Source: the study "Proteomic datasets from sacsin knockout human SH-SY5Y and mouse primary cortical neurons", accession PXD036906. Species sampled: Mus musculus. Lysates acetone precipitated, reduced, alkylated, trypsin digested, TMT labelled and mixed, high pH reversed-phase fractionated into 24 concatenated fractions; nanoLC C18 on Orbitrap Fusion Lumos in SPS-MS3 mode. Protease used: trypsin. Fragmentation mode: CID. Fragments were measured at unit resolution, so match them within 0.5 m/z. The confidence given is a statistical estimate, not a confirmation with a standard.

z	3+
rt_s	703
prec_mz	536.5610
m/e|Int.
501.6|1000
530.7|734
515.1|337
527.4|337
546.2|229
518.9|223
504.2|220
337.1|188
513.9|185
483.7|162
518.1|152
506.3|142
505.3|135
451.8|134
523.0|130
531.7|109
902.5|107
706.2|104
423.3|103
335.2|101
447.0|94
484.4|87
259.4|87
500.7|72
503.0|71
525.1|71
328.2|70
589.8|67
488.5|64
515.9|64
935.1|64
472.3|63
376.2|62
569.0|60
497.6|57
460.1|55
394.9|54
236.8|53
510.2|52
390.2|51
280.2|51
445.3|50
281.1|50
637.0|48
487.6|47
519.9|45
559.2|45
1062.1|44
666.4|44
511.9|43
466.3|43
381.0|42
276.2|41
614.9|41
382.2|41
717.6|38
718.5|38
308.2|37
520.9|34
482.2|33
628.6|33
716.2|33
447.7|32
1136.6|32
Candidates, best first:
* (tmt)-C(cam)GVC(cam)GGDNSHC(cam)R	99%
PTMs: a TMT 6/10/11-plex tag on the N-terminus, carbamidomethylation on C1, carbamidomethylation on C4 and carbamidomethylation on C11; Elemental formula: C57[13C]4H99N22[15N]O22S3; Cleavages seen: 9 of 11; Order not fixed by the main ion series: G6-D7, C11-R12
Peak identities: y2 = 335.2, y5²⁺ = 337.1, b1 = 390.2, y7²⁺ = 423.3, b2 = 447.0, y8²⁺ = 451.8, y3 = 472.3, a3 = 518.1, y9-H2O²⁺ or y9-NH3²⁺ = 523.0, b8²⁺ = 525.1, p-H2O³⁺ = 530.7, b3 = 546.2, y4 = 559.2, b4 = 706.2, y8 = 902.5